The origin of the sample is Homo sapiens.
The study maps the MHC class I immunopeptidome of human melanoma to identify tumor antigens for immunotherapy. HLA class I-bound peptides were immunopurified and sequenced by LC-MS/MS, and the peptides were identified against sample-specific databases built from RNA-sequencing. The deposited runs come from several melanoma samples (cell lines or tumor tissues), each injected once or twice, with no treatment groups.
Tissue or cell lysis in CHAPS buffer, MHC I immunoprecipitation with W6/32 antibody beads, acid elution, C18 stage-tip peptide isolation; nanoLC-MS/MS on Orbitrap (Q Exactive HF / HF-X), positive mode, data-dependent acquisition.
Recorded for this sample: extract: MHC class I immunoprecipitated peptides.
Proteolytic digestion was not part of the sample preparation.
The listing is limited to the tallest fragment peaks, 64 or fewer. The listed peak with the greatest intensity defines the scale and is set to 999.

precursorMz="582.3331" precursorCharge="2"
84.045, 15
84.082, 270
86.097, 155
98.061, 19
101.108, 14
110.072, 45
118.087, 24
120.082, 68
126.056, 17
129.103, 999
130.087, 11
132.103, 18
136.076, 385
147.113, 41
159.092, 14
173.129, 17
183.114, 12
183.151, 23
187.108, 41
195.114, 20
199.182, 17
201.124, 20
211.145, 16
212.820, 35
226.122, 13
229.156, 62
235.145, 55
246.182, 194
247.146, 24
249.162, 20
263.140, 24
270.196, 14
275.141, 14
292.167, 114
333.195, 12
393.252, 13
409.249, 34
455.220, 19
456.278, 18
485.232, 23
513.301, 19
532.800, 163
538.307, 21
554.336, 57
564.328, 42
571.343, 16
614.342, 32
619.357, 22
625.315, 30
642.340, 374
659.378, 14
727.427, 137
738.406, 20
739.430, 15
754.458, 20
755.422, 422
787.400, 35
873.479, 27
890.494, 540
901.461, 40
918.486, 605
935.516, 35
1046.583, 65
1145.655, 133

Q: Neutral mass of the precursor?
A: Result 1162.652 Da; calc: (m/z − 1.00728) × 2.

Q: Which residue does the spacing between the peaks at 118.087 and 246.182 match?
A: Taking the difference yields 128.095, in agreement with lysine (K), residue mass 128.095.

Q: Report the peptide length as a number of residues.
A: 9 amino acid residues.

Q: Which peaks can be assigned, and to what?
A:
918.486	b7
890.494	a7
755.422	b6
136.076	imm Y
642.340	b5
84.082	imm K-NH3
246.182	y2
86.097	imm L/I
727.427	a6
292.167	YK internal
1046.583	b8
229.156	y2-NH3
901.461	b7-NH3
409.249	y3
614.342	a5
625.315	b5-NH3
118.087	y1
738.406	b6-NH3
513.301	b4
456.278	b3
84.045	imm E-H2O
101.108	imm K
270.196	b2
159.092	imm W

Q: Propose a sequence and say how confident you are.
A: RIWGELYKV [0.99]